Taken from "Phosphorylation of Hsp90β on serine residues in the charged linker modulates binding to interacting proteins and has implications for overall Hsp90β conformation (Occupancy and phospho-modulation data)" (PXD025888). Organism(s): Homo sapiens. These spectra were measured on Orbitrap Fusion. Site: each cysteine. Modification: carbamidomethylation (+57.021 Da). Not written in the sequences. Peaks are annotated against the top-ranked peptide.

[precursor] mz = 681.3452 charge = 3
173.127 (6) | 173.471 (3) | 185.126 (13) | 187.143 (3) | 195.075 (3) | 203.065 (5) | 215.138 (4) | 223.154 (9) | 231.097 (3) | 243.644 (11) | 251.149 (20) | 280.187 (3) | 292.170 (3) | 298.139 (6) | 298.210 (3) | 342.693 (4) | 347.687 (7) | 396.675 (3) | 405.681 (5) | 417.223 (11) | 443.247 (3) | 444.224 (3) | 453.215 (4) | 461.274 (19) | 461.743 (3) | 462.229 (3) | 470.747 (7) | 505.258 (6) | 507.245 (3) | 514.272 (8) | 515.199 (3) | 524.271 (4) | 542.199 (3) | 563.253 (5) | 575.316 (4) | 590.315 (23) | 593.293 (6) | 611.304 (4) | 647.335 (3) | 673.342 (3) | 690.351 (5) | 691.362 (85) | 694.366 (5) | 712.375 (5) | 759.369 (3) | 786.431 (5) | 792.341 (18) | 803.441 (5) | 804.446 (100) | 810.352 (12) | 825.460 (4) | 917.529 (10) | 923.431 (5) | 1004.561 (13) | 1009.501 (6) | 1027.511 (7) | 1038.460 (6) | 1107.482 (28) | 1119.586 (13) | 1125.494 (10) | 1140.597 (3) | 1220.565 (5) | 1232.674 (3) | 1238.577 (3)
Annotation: y1 = 185.126 | y2 = 298.210 | y3 = 461.274 | y4 = 590.315 | y5 = 691.362 | y6 = 804.446 | y7 = 917.529 | y8 = 1004.561 | y9 = 1119.586 | y10 = 1232.674 | b2 = 251.149 | b4 = 515.199 | b7 = 810.352 | b7 2+ = 405.681 | b8 = 923.431 | b9 = 1038.460 | b10 = 1125.494 | b10 2+ = 563.253 | b11 = 1238.577 | y6-H2O = 786.431 | b4-H3PO4 = 417.223 | b5-H3PO4 = 514.272 | b7-H3PO4 = 712.375 | b7-H2O = 792.341 | b7-H2O 2+ = 396.675 | b8-H3PO4 = 825.460 | b8-H2O 2+ = 453.215 | b9-H3PO4 2+ = 470.747 | b10-H3PO4 = 1027.511 | b10-H2O = 1107.482 | b11-H3PO4 = 1140.597 | b11-H2O = 1220.565 | a2 = 223.154 | int. TL-CO = 187.143 | int. DS = 203.065 | int. TL = 215.138 | int. TE = 231.097 | int. ITEY = 507.245 | int. PPTLD = 524.271 | int. PPTLDS = 611.304
Peptide candidates:
1. HLPS(+79.97)PPTLDSIITEYLR(+10.01) (very high, 99%)
PTMs: phosphorylation on S4 and a heavy SILAC label on R17 | Molecular formula: C83[13C]6H143N18[15N]4O30P | Calculated mass: 2041.0161 Da | Protein match: DDB1- and CUL4-associated factor 1 (DCAF1, Q9Y4B6) | Residues: 997-1013 | Species: Homo sapiens